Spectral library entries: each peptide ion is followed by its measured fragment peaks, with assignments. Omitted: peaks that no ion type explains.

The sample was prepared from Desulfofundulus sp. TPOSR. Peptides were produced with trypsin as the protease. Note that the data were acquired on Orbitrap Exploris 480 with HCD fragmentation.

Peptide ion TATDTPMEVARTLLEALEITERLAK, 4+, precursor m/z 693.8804
102.055 17 imm. E
104.053 34 imm. M
129.103 8 y1-H2O
145.098 100 a2
147.114 13 y1
173.093 67 b2
217.083 20 internal TD
229.120 7 internal EV
274.141 7 b3
318.133 9 internal TDT
415.757 9 y7 2+
536.820 10 y9 2+
572.339 9 y10 2+
616.380 7 y5
689.384 19 p-H2O 4+
689.624 21 p-NH3 4+
689.871 13 p-NH3 4+ M+1
717.430 29 y6
761.766 67 y20 3+
795.452 34 y21 3+
830.512 26 y7
833.792 19 y22 3+
867.474 89 y23 3+
959.556 29 y8
1028.096 8 y18 2+
1072.646 11 y9
1093.622 7 y19 2+
1142.149 21 y20 2+
1142.645 37 y20 2+ M+1
Estimated probability: 99%

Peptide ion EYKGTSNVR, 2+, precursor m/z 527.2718
102.055 1 a1
112.087 1 imm. R-NH3
129.113 1 imm. R
136.076 5 imm. Y
158.092 2 y1-NH3
159.077 3 internal GT
175.119 10 y1
265.119 17 a2
274.189 2 y2
275.104 2 b2-H2O
292.166 4 internal YK
293.114 2 b2
372.211 5 y7-H2O 2+
372.706 7 y7-NH3 2+
381.218 36 y7 2+
388.230 2 y3
403.198 1 b3-H2O
460.220 4 b4-H2O
462.750 8 y8 2+
475.263 10 y4
518.266 63 p-H2O 2+
561.267 2 b5-H2O
576.312 14 y5
615.321 4 y6-H2O
633.333 100 y6
744.409 2 y7-NH3
761.429 25 y7
Estimated probability: 99%

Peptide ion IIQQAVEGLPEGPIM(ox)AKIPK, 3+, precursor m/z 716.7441
101.071 47 imm. Q
102.056 18 imm. E
129.103 54 y1-H2O
147.114 14 y1
199.181 76 a2
226.156 19 y2-H2O
227.105 11 internal PE
227.177 28 b2
242.151 15 internal IQ
244.167 74 y2
257.125 17 internal QQ
284.126 11 internal PEG
286.141 19 internal VEG
355.237 17 b3
357.250 10 y3
485.789 21 y9 2+
554.336 18 b5
566.840 21 y11-CH4SO 2+
598.843 100 y11 2+
683.896 16 y13 2+
684.396 16 y13 2+ M+1
748.418 22 y14 2+
833.469 18 y16 2+
839.468 15 b8
897.498 12 y17 2+
913.549 10 y8
952.529 17 y18-H2O 2+
961.527 13 y18 2+
970.570 28 y9
1132.678 25 y11-CH4SO
1196.677 83 y11
Estimated probability: 99%

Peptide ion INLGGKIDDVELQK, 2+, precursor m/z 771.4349
129.103 100 y1-H2O
147.114 15 y1
200.140 8 a2
228.135 46 b2
258.145 12 y2-NH3
275.173 8 y2
313.225 16 a3
341.221 23 b3
388.257 8 y3
601.322 7 y11 2+
616.374 9 y5
657.866 17 y12 2+
658.364 22 y12 2+ M+1
658.867 23 y12 2+ M+2
714.893 14 y13 2+
715.401 20 y13 2+ M+1
762.923 10 p-NH3 2+
763.429 11 p-NH3 2+ M+1
846.423 14 y7
959.506 15 y8
1144.627 7 y10
1154.603 9 b11
1155.611 10 b11 M+1
1201.650 20 y11
1314.721 7 y12
Estimated probability: 99%